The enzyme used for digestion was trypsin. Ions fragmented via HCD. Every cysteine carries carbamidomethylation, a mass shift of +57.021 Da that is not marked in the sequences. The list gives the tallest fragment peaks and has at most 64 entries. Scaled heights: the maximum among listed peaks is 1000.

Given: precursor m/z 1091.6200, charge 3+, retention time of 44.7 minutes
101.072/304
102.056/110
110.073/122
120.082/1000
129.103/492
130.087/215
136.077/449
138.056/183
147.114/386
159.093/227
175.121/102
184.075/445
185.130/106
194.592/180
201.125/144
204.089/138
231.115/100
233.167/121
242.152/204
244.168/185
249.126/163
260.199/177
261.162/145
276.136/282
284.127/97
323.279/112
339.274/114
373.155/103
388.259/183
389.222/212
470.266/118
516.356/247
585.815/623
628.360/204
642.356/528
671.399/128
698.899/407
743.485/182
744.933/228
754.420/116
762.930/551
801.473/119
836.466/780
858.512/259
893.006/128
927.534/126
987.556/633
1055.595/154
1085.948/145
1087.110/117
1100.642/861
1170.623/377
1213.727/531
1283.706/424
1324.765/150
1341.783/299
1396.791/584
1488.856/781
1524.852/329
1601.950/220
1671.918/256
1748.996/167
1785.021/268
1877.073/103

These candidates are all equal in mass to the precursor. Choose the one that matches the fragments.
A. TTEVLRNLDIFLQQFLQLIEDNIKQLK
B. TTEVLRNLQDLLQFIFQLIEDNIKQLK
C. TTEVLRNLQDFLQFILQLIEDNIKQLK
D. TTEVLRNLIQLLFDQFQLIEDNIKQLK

Option: B; peptide: TTEVLRNLQDLLQFIFQLIEDNIKQLK.

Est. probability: 99%
Peak annotations: 147.114 -> y1, 260.199 -> y2, 388.259 -> y3, 516.356 -> y4, 743.485 -> y6, 858.512 -> y7, 987.556 -> y8, 1100.642 -> y9, 1213.727 -> y10, 1341.783 -> y11, 671.399 -> y11 2+, 1488.856 -> y12, 744.933 -> y12 2+, 1601.950 -> y13, 801.473 -> y13 2+, 1748.996 -> y14, 1877.073 -> y15, 927.534 -> b8, 1055.595 -> b9, 1170.623 -> b10, 585.815 -> b10 2+, 1283.706 -> b11, 642.356 -> b11 2+, 1396.791 -> b12, 698.899 -> b12 2+, 1524.852 -> b13, 762.930 -> b13 2+, 1671.918 -> b14, 836.466 -> b14 2+, 1785.021 -> b15, 893.006 -> b15 2+, 1087.110 -> b18 2+, 129.103 -> y1-H2O, 130.087 -> y1-NH3, 1324.765 -> y11-NH3, 754.420 -> b13-NH3 2+, 1085.948 -> prec-NH3 3+, 233.167 -> internal FI-CO, 242.152 -> internal LQ, 261.162 -> internal FI, 276.136 -> internal QF, 389.222 -> internal LQF, 470.266 -> internal LQDL, 101.072 -> immonium Q, 102.056 -> immonium E, 120.082 -> immonium F